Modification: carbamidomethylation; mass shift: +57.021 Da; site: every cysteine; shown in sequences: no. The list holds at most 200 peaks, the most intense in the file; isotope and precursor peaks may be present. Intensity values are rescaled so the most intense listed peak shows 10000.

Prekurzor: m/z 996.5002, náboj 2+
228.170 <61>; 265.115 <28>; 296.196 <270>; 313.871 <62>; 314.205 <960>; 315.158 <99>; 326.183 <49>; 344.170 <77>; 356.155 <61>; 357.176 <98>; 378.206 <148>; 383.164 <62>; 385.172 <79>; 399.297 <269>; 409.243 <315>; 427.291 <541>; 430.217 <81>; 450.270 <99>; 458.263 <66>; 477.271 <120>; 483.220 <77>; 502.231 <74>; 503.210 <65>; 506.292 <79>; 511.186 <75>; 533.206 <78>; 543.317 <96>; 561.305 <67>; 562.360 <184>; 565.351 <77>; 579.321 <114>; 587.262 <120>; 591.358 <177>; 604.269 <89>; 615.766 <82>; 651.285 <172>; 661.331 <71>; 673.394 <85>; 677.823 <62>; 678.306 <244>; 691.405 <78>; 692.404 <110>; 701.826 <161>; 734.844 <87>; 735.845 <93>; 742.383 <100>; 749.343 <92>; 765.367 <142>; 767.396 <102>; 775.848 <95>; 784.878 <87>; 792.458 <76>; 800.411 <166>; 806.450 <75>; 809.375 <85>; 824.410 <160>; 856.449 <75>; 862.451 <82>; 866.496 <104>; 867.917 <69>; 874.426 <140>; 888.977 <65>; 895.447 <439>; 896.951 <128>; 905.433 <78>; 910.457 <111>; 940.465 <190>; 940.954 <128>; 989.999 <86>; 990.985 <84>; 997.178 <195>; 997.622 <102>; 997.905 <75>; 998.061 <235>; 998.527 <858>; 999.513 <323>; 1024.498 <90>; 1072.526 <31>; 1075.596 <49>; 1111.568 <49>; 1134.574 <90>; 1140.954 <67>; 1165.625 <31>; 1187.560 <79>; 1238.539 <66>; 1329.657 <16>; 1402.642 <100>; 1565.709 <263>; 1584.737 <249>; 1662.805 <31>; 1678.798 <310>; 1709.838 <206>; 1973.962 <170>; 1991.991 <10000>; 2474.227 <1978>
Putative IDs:
#1 ISLIYTNYEAGKDDYVK	90%
Share of listed intensity explained: 58%; Backbone bonds with an ion: 10 of 16; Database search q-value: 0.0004; Taxon: Homo sapiens
Peak identities:
ion	m/z
y2-18	228.170
b3-18	296.196
b3	314.205
a4	399.297
y3	409.243
b4	427.291
b6-18	673.394
b6	691.405
y12^2+	701.826
y6	767.396
y7	824.410
y8	895.447
y9	1024.498
y10	1187.560
y12	1402.642
y13	1565.709
y14	1678.798
precursor	1991.991

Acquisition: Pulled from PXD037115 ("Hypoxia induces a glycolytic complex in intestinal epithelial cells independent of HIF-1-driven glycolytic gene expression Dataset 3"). Sampled organism(s): Homo sapiens. The sample: strain: Caco-2; material: cells. The sample was digested using trypsin. Spectra from Q Exactive. The software merged each recognised isotope cluster into one peak at charge 1.